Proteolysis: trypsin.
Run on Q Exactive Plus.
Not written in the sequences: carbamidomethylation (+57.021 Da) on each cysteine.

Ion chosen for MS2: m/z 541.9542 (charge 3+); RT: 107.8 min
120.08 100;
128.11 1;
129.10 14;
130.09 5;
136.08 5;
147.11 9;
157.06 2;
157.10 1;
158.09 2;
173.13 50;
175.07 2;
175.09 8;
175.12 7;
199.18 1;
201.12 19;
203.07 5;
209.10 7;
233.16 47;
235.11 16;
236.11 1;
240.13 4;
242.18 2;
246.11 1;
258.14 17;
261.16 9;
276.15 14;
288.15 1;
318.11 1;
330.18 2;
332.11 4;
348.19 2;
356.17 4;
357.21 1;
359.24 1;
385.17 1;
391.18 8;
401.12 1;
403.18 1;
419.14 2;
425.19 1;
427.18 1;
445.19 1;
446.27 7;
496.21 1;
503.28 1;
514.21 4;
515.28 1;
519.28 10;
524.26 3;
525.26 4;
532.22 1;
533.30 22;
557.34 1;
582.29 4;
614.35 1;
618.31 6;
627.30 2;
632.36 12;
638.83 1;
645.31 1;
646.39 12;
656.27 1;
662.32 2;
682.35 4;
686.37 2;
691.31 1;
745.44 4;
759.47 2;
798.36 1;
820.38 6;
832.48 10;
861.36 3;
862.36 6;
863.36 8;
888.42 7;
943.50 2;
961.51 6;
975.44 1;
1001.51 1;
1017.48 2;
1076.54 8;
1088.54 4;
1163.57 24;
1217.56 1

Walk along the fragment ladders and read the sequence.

From precursor m/z 541.9542 and charge 3+, the neutral mass comes to 1622.841 Da.

y ions read from the C-terminal end; the starting point is water plus a proton (19.018):
y1 147.11: +128.09 = K
y2 276.15: +129.04 = E
y3 391.18: +115.03 = D
y4 519.28: +128.10 = K
y5 632.36: +113.08 = L/I
y6 745.44: +113.08 = L/I
y7 832.48: +87.04 = S
y8 961.51: +129.03 = E
y9 1076.54: +115.03 = D
y10 1163.57: +87.03 = S
MH+ exceeds the last y ion by 460.28, corresponding to residues left unassigned

We read the b series from the N-terminus, starting from a proton (1.007):
b2 261.16: +260.15 = a gap that may be F + L/I (this step gives no order)
b3 348.19: +87.03 = S

b 348.19 plus y 1163.57 differs from the neutral mass plus two protons by 113.10 = L/I

Together the steps give [260.15 Da]SLSDESLLKDEK, with each open stretch written as its mass. Any L could be I.

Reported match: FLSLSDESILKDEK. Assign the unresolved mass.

260.15 Da is FL, whose residues add up to 260.152.
Peptide mass: 1622.840 Da (calculated).

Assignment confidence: confident
Peak annotations:
- 120.08: immonium F
- 173.13: LS-CO internal
- 233.16: a2
- 1163.57: y10
- 201.12: LS internal
- 258.14: y2-H2O
- 129.10: y1-H2O
- 276.15: y2
- 632.36: y5
- 519.28: y4
- 832.48: y7
- 147.11: y1
- 261.16: b2
- 391.18: y3
- 1076.54: y9
- 961.51: y8
- 203.07: SD internal
- 130.09: y1-NH3
- 745.44: y6
- 682.35: y12 2+
- 582.29: y10 2+
- 332.11: SDE internal
- 943.50: y8-H2O
- 242.18: LK internal
- 419.14: SDES internal
- 348.19: b3
- 330.18: b3-H2O
- 175.07: SD-CO internal
- 288.15: SLS internal
- 638.83: y11 2+
- 357.21: LKD internal
- 403.18: SLSD internal
- 614.35: y5-H2O